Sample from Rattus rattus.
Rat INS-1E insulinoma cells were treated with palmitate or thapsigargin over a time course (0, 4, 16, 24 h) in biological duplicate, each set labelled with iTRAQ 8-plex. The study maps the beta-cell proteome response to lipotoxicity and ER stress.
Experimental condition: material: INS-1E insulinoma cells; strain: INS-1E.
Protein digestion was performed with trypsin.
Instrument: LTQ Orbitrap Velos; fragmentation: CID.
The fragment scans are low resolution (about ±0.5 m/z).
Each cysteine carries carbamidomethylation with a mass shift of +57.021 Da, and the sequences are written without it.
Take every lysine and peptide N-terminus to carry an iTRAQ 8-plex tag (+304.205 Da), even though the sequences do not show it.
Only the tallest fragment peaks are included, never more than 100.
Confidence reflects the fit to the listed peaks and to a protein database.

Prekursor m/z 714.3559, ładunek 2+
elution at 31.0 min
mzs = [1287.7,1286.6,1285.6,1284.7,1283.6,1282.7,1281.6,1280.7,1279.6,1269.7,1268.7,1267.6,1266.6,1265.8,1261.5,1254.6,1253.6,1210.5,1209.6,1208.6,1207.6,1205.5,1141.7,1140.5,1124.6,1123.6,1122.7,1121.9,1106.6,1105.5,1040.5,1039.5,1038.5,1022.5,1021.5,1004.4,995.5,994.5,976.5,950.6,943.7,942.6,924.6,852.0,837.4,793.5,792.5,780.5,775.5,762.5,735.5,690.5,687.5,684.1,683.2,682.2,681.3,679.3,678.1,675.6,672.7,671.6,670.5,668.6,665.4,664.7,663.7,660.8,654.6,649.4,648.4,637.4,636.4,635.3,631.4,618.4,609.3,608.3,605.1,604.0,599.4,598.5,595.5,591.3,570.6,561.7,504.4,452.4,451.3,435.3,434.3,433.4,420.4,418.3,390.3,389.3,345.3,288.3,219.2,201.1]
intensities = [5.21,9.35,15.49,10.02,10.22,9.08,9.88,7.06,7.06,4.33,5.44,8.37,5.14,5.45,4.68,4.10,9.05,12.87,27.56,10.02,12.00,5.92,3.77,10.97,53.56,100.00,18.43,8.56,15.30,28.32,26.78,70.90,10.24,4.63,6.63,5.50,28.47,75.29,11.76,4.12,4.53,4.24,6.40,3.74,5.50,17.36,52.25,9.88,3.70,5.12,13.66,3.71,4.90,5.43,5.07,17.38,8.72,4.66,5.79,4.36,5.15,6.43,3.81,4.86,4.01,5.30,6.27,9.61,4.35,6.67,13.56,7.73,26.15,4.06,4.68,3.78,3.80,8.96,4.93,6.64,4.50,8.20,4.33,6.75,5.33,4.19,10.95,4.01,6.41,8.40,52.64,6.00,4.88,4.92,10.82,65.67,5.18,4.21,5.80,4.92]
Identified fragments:
y(2) 288.3
y(3) 389.3
y(4) 504.4
y(5) 591.3
y(6) 648.4
y(7) 735.5
y(8) 792.5
y(9) 994.5
b(1) 434.3
b(2) 636.4
b(4) 780.5
b(5) 837.4
b(6) 924.6
b(7) 1039.5
b(8) 1140.5
b(9) 1253.6
y(6)-NH3 631.4
y(8)-NH3 775.5
y(9)-H2O 976.5
b(2)-H2O 618.4
b(4)-H2O 762.5
b(7)-H2O 1021.5
a(2) 608.3
y(3) isotope 390.3
b(1) isotope 435.3
b(2) isotope 637.4
y(6) isotope 649.4
y(8) isotope 793.5
y(9) isotope 995.5
b(7)-H2O isotope 1022.5
b(7) isotope 1040.5
b(8) isotope 1141.7
b(9) isotope 1254.6
First choice: EW(+15.99)GSGSDTLR
Certainty: 0.90
Modified residues: oxidation on W2; Molecular formula: C53[13C]7H94N17[15N]O22; Share of listed intensity explained: 48%; Backbone bonds with an ion: 9 of 9